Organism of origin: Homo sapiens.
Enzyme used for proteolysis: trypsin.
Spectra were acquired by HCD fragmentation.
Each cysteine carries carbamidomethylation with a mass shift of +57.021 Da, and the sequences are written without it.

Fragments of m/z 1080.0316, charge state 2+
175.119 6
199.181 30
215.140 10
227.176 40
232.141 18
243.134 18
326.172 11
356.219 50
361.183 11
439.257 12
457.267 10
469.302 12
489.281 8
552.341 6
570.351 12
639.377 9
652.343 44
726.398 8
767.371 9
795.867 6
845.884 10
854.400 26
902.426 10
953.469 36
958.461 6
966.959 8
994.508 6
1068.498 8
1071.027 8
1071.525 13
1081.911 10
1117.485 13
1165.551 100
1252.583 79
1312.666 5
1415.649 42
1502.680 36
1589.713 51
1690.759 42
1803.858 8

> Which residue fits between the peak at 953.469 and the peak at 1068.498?
Difference 115.029, in line with aspartate (D) (residue mass 115.027).

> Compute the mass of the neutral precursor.
It comes to 2158.049 Da, via (m/z − 1.00728) × 2.

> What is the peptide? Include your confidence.
LLELTSSYSPDVSDYKEGR [0.99]

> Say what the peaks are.
y10 1165.551, y11 1252.583, y14 1589.713, b3 356.219, y5 652.343, y15 1690.759, y12 1415.649, b2 227.176, y8 953.469, y13 1502.680, a2 199.181, y7 854.400, LE internal 243.134, y2 232.141, p-NH3(2+) 1071.525, b4 469.302, b5 570.351, y3 361.183, y16(2+) 902.426, LELT internal 457.267, y15(2+) 845.884, LT internal 215.140, b6-H2O 639.377, y6 767.371, p-H2O(2+) 1071.027, y9 1068.498, y4 489.281, y16 1803.858, b5-H2O 552.341, y1 175.119, b9 994.508

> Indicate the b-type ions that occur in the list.
b2, b3, b4, b5 and b9.

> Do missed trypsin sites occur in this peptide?
1 missed: after K16.

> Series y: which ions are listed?
y1, y2, y3, y4, y5, y6, y7, y8, y9, y10, y11, y12, y13, y14, y15 and y16.